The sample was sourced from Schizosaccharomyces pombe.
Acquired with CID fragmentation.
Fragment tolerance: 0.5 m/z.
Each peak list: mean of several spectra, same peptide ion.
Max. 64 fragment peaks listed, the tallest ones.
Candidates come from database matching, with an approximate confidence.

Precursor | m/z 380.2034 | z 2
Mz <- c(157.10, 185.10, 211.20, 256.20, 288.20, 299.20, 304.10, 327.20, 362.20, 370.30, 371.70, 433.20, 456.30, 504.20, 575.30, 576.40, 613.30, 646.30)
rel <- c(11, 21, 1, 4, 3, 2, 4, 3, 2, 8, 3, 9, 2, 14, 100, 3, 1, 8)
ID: LAAAEER
Match probability: 0.99
Formula: C31H54N10O12
Calculated monoisotopic mass: 758.3923 Da
Matched intensity: 92%
Bonds covered: 5 of 6
Peaks accounted for:
y2 304.10
y3 433.20
y4 504.20
y5 575.30
y5^2 288.20
y6 646.30
b2 185.10
b3 256.20
b4 327.20
b5 456.30
a2 or y1-H2O 157.10
y5 iso1 576.40